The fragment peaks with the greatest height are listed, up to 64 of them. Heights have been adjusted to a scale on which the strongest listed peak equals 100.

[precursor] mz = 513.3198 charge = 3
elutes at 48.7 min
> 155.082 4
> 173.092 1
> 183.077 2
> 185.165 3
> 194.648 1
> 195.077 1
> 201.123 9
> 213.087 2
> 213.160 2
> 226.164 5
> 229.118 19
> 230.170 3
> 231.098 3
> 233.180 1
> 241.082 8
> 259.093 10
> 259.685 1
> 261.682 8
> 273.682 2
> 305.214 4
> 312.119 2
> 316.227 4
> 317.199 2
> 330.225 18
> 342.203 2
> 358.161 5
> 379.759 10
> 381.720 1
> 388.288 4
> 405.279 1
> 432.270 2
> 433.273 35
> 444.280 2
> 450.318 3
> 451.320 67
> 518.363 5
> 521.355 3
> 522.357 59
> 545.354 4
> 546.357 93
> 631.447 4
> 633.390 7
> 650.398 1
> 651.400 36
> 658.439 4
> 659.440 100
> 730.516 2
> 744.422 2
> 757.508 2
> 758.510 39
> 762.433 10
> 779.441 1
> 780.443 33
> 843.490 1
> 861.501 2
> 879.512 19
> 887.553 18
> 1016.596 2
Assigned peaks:
451.32: y1+ +K(+304.21)
226.16: y1++
522.36: y2+ +A
261.68: y2++
651.40: y3+ +E
780.44: y4+ +E
879.51: y5+ +V
433.27: b1+ +(+304.21)-Q
546.36: b2+ +I
659.44: b3+ +I
758.51: b4+ +V
887.55: b5+ +E
1016.60: b6+ +E
633.39: y3-H2O+
317.20: y3-H2O++
762.43: y4-H2O+
381.72: y4-H2O++
861.50: y5-H2O+
405.28: a1+
518.36: a2+
631.45: a3+
730.52: a4+
185.17: int IV-CO
201.12: int VE-CO
213.16: int IV
229.12: int VE
231.10: int EE-CO
241.08: int EE-H2O
259.09: int EE
342.20: int IVE
358.16: int VEE
305.21: tag ion
Assignment: (+304.21)-QIIVEEAK(+304.21) 99%
Calculated mass: 1536.9372 Da
Mass error: +0.2 ppm
Bonds covered: 7 of 7
Source protein: Cofilin-2 (Cfl2, P45591)
Species: Mus musculus
Neutral mass: 1536.938 Da
Order not shown by the fragments: none

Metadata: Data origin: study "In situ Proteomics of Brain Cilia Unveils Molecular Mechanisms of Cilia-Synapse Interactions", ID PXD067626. The sample is from Mus musculus. The sample: extract: streptavidin-enriched biotinylated proteins; fraction: fraction 4. enzyme=trypsin. Frag. method: HCD.